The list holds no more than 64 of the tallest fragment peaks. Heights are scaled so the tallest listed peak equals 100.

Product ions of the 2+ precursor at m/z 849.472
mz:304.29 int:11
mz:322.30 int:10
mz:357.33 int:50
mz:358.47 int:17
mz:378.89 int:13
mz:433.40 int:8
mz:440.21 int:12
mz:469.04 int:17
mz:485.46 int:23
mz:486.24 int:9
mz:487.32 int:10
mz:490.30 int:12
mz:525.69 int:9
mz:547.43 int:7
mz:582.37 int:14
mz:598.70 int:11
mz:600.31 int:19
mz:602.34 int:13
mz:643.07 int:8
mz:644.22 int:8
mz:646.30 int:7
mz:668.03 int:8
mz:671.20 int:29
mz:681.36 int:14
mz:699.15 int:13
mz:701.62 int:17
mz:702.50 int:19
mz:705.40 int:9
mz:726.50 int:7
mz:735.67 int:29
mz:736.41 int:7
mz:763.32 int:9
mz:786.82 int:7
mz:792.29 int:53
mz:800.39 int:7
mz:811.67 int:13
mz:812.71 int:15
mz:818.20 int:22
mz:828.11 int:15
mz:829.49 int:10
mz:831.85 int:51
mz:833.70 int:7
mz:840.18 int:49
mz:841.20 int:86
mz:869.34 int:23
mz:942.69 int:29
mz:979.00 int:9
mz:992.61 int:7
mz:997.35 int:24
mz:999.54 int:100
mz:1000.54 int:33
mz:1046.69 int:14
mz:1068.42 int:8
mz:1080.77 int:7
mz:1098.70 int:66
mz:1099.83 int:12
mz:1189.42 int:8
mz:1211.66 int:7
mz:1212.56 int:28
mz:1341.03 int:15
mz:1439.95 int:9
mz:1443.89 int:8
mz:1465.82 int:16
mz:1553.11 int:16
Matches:
1) DLEQ[Deamidated]IVGLQTDKPLK (0.95)
Elemental formula: C75H128N18O26
Calculated monoisotopic mass: 1696.9247 Da
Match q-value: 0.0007
Observed mass: 1696.929 Da
Order not fixed by the main ion series: T10-D11, P13-K15
Ions assigned: 357.33 y3 | 358.47 y3 iso1 | 485.46 y4 | 487.32 b4 | 582.37 b5-18 | 600.31 b5 or y5 | 681.36 b6-18 | 701.62 y6 | 726.50 y13-18^2+ | 735.67 y13^2+ | 792.29 y14^2+ | 829.49 y7 | 840.18 prec-18^2+ | 869.34 b8 | 942.69 y8 | 999.54 y9 | 1000.54 y9 iso1 | 1098.70 y10 | 1099.83 y10 iso1 | 1211.66 y11 | 1341.03 y12

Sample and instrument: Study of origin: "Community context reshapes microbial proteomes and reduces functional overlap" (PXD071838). Digestion enzyme: trypsin. These are CID spectra. Low-resolution MS/MS; allow 0.5 m/z on fragment masses.